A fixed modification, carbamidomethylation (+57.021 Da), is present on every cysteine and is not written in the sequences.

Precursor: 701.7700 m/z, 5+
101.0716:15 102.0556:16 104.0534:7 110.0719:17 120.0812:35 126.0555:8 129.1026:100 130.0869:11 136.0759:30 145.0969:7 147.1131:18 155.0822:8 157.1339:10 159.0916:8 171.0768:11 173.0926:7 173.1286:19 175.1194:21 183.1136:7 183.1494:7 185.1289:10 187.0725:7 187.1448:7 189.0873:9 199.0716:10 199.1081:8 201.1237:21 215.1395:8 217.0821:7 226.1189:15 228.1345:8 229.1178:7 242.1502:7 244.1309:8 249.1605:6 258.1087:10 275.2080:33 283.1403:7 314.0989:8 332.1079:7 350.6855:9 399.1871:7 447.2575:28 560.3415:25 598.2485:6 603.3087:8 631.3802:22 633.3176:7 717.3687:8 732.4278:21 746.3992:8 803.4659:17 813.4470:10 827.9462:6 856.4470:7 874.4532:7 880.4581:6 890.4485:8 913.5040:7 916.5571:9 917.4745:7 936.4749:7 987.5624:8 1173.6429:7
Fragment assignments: 147.11 is y1 +K, 275.21 is y2 +K, 447.26 is y4 +GD, 560.34 is y5 +L, 631.38 is y6 +A, 732.43 is y7 +T, 803.47 is y8 +A, 916.56 is y9 +L, 1173.64 is y12 +DAA, 217.08 is b2 +ES, 332.11 is b3 +D, 129.10 is y1-H2O, 130.09 is y1-NH3, 199.07 is b2-H2O, 314.10 is b3-H2O, 102.06 is a1, 189.09 is a2, 226.12 is internal ATA-H2O, 242.15 is internal ALG, 244.13 is internal ATA, 258.11 is internal DAA, 101.07 is imm(Q), 136.08 is imm(Y)
Match: ESDLN[+0.9840]GAQIKLREYEAALNSKDAALATALGDKK (confidence 35%); ESDLNGAQIKLREYEAALN[+0.9840]SKDAALATALGDKK (confidence 30%); ESDLNGAQ[+0.9840]IKLREYEAALNSKDAALATALGDKK (confidence 20%)
From protein: Lamin-B1 (LMNB1, P20700); Protein's organism: Homo sapiens

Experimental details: The biological source of the sample is Homo sapiens. Sample conditions: material: peripheral blood mononuclear cells; treatment: inflammatory stimulation plus dexamethasone; extract: nuclear proteins; method: Q Exactive LC-MS/MS. Digestion of the proteins employed trypsin. Ion dissociation was performed by HCD.